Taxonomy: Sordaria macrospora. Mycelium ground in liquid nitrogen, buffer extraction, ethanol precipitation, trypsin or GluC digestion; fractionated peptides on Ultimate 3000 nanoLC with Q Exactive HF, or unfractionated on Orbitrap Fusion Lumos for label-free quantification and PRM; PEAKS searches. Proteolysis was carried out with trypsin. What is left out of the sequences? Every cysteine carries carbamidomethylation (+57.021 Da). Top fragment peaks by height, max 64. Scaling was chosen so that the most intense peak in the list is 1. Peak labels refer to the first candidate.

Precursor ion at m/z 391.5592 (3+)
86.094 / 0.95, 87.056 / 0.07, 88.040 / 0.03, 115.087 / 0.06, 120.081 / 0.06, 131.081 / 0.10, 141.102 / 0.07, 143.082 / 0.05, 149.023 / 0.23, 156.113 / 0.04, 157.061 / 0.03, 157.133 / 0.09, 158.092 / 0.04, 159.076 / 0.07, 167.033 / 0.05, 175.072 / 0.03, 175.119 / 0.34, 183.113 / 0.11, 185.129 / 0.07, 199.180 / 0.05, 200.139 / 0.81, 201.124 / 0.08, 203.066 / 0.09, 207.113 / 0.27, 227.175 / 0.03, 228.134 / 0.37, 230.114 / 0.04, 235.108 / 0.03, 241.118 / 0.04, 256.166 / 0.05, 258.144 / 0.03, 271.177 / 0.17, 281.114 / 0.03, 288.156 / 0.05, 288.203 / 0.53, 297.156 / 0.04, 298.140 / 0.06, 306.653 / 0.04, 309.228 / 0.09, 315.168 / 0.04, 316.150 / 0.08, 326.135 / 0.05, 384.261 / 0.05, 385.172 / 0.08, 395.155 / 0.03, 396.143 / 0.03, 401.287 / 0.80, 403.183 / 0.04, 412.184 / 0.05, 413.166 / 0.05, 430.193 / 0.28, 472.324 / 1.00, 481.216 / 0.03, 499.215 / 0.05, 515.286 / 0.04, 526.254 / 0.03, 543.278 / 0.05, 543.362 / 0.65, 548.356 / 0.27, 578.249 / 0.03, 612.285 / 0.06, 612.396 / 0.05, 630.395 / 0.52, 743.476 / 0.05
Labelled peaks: 87.056 [a1] | 88.040 [imm. D] | 115.087 [int AA-28] | 131.081 [int SA-28] | 143.082 [int AA] | 157.133 [int AL-28] | 158.092 [y1-17] | 159.076 [int SA] | 175.072 [int SD-28] | 175.119 [y1] | 183.113 [int IS-18] | 185.129 [int AL] | 199.180 [int LI-28] | 200.139 [a2] | 201.124 [int IS] | 203.066 [int SD] | 227.175 [int LI] | 228.134 [b2] | 230.114 [int SAA] | 256.166 [int AAL] | 271.177 [y2-17] | 288.203 [y2] | 297.156 [b3-18] | 298.140 [b3-17] | 315.168 [b3] | 316.150 [int ISD] | 384.261 [y3-17] | 401.287 [y3] | 403.183 [int SDIS] | 412.184 [b4-18] | 413.166 [b4-17] | 430.193 [b4] | 472.324 [y4] | 515.286 [a5] | 526.254 [b5-17] | 543.278 [b5] | 543.362 [y5] | 630.395 [y6] | 743.476 [y7]
Leading candidate: NISDISAALIR
Reliability: 99%
Modifications: none | Calculated mass: 1171.6561 Da | Error: -0.3 ppm | Share of listed intensity explained: 73% | Bond coverage: 9 of 10 | Source protein: Interferon-related developmental regulator N-terminal domain-containing protein (SMACR_07832, A0A8S8ZRL4) | Taxon: Sordaria macrospora | Neutral mass: 1171.656 Da | Residues the ladder does not order: N1-I2